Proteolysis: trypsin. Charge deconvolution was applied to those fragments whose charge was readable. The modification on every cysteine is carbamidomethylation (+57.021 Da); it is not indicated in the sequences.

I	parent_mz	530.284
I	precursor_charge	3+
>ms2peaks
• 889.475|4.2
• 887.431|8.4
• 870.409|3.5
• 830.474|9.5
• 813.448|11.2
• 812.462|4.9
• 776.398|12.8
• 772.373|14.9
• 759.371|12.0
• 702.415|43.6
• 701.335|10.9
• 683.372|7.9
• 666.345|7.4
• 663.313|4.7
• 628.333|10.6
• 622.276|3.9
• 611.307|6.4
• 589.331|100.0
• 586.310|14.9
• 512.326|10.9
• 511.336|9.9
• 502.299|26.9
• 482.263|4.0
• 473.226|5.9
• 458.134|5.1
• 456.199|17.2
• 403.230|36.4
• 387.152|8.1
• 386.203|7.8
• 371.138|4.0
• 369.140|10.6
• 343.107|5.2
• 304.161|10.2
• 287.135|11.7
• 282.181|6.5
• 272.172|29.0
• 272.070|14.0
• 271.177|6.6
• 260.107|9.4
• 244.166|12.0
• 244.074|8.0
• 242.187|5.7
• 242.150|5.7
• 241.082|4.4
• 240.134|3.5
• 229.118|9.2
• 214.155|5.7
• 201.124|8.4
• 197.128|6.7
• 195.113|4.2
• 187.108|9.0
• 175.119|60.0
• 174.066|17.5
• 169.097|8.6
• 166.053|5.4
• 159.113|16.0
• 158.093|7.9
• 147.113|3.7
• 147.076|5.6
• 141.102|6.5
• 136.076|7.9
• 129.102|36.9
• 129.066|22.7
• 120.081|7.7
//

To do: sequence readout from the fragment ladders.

Given a precursor m/z of 530.284 and a charge of 3+, the neutral mass equals 1587.830 Da.

Here is the y series, read from the C-terminus and starting from water plus a proton (19.018):
y1 175.119: +156.101 = R
y2 304.161: +129.042 = E
y3 403.230: +99.069 = V
y4 502.299: +99.069 = V
y5 589.331: +87.032 = S
y6 702.415: +113.084 = L/I
y7 830.474: +128.059 = Q
The gap from the last y ion to the whole peptide (MH+) is 758.36, which corresponds to a gap of unknown composition

b ions read from the N-terminal end; the starting point is a proton (1.007):
b2 242.187: +241.180 = a gap (could be K + L/I, in either order)
b 628.333: +386.146 = a gap of unknown composition
b 759.371: +131.038 = M
b 887.431: +128.060 = Q

From these steps alone: [241.180 Da][386.146 Da]MQLSVVER. L stands for leucine or isoleucine, which have the same mass.

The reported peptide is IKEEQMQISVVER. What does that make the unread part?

Gap 241.180 -> IK (241.179)
Gap 386.146 -> EEQ (386.144)
Its calculated mass is 1587.829 Da, and the precursor gives 1587.830.

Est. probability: 98%
Fragment matches:
m/z 175.119: y_1
m/z 304.161: y_2
m/z 403.230: y_3
m/z 502.299: y_4
m/z 589.331: y_5
m/z 702.415: y_6
m/z 830.474: y_7
m/z 242.187: b_2
m/z 628.333: b_5
m/z 759.371: b_6
m/z 887.431: b_7
m/z 158.093: y_1-17
m/z 287.135: y_2-17
m/z 386.203: y_3-17
m/z 812.462: y_7-18
m/z 813.448: y_7-17
m/z 482.263: b_4-18
m/z 611.307: b_5-17
m/z 870.409: b_7-17
m/z 159.113: int(SV-28)
m/z 169.097: int(SV-18)
m/z 187.108: int(SV)
m/z 201.124: int(IS)
m/z 214.155: int(QI-28)
m/z 229.118: int(VE)
m/z 242.150: int(QI)
m/z 260.107: int(QM)
m/z 369.140: int(EEQ-18)
m/z 387.152: int(EEQ)